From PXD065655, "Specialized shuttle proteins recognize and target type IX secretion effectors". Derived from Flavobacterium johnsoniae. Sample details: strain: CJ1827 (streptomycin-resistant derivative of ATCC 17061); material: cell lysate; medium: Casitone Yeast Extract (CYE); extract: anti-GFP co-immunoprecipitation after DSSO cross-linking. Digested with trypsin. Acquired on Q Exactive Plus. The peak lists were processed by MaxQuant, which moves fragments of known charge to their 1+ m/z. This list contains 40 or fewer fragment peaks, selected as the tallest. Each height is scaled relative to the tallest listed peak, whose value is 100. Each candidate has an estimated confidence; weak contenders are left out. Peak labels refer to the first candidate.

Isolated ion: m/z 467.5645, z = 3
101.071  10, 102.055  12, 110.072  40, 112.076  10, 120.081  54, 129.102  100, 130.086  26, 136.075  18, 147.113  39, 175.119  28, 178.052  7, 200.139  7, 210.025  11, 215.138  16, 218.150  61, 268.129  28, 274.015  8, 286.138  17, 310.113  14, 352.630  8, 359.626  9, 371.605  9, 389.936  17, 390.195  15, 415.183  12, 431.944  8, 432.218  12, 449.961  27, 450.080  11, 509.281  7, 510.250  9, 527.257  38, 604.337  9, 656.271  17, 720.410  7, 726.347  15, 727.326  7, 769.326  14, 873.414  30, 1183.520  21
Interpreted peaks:
147.113 y1
218.150 y2
390.195 y4
527.257 y5
726.347 y7
873.414 y8
286.138 b2
415.183 b3
1183.520 b10
130.086 y1-NH3
200.139 y2-H2O
268.129 b2-H2O
510.250 b4-H2O
129.102 a1
310.113 int(HGD)
101.071 Imm-Q
102.055 Imm-E
110.072 Imm-H
120.081 Imm-F
Possible sequences: {"[+27.9949]-KEEIFAQHGDAK": "good, 85%"}
Modifications: formylation on the N-terminus
Backbone bonds with an ion: 8 of 11
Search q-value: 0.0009
Source protein: Small ribosomal subunit protein uS15 (rpsO, A5FJZ2)
Position in protein: 8-19
Taxon: Flavobacterium johnsoniae
Order not fixed by the main ion series: K1-E2, A6-Q7, G9-D10